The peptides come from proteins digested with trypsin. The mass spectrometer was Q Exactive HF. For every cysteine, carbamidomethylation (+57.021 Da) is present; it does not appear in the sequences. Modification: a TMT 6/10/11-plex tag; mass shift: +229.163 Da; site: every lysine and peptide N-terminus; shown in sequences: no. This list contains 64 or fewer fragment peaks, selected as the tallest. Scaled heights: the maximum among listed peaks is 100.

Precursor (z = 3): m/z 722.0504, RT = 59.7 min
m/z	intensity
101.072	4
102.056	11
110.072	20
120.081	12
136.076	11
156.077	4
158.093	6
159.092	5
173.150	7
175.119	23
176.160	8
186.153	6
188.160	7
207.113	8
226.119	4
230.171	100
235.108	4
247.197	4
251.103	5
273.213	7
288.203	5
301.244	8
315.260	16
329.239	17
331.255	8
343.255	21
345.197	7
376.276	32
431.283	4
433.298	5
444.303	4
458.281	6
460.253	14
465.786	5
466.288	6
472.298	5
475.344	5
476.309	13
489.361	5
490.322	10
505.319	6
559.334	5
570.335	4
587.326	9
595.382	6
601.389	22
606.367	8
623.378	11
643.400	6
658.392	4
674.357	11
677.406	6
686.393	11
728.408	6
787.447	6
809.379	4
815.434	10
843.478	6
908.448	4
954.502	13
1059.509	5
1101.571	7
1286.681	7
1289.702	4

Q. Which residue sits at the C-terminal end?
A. Lysine, K.

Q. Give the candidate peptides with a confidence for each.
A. VEEVEEDSEVLATEK
Conf.: 99%
Runners-up: none found

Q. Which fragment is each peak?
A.
- whole tag, 230.171
- y1, 376.276
- b1, 329.239
- b4, 686.393
- Imm-E, 102.056
- b5, 815.434
- b3, 587.326
- a1, 301.244
- y3, 606.367
- y4, 677.406
- y2, 505.319
- b2, 458.281
- a5, 787.447
- b7, 1059.509
- a3, 559.334

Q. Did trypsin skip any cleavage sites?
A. None.

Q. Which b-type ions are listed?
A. b1, b2, b3, b4, b5 and b7.

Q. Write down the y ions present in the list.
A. y1, y2, y3 and y4.